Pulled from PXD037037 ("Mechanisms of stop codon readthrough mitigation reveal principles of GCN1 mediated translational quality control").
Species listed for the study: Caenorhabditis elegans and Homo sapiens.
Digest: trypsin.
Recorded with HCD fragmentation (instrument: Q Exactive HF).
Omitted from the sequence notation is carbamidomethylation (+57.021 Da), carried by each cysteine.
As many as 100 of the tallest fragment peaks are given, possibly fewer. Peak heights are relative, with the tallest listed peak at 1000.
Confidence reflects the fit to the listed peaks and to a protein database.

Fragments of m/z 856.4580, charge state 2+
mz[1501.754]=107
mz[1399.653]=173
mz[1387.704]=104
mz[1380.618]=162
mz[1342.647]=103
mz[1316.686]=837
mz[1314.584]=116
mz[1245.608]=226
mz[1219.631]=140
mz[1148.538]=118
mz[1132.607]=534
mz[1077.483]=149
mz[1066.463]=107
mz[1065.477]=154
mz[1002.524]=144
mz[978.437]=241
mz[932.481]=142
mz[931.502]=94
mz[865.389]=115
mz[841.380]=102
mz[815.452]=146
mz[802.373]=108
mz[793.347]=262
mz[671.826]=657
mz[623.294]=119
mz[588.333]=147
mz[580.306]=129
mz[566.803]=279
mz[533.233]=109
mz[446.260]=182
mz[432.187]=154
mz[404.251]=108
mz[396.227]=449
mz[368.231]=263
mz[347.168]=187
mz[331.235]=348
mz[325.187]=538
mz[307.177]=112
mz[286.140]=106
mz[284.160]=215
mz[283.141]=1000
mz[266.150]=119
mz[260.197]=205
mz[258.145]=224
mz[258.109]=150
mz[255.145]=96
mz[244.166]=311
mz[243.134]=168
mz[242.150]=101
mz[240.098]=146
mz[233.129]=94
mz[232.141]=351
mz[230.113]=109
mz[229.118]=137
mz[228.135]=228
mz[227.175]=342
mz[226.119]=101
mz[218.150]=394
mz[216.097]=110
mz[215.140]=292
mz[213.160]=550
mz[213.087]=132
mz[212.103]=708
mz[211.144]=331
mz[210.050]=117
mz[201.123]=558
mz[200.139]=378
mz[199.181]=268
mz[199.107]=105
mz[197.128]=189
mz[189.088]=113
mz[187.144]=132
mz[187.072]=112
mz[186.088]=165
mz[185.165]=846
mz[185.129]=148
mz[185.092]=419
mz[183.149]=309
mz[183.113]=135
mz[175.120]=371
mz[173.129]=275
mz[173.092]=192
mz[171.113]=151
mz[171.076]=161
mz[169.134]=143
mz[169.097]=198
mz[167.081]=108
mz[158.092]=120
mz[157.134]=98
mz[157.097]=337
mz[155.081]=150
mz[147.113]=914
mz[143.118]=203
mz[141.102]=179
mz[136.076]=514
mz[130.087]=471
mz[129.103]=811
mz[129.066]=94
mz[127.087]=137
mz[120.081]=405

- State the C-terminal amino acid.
  K (lysine).

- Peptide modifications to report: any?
  The answer is no.

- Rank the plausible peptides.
  LPNAPSPGYNIEQLAK
Confidence: 0.99
Runners-up: -

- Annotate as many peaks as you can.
  129.10 = y_1-H2O+, 130.09 = y_1-NH3+, 136.08 = immonium Y, 147.11 = y_1+, 183.15 = a_2+, 200.14 = y_2-H2O+, 201.12 = y_2-NH3+, 211.14 = b_2+, 218.15 = y_2+, 283.14 = internal-PNA, 307.18 = b_3-H2O+, 325.19 = b_3+, 331.24 = y_3+, 368.23 = a_4+, 396.23 = b_4+, 432.19 = internal-PGYN, 566.80 = y_10++, 580.31 = b_6+, 588.33 = y_5+, 815.45 = y_7+, 1132.61 = y_10+, 1219.63 = y_11+, 1316.69 = y_12+, 1387.70 = y_13+, 1501.75 = y_14+

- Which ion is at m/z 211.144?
  The peak at m/z 211.144 belongs to b_2+, i.e. the first 2 residues (LP), charge 1+.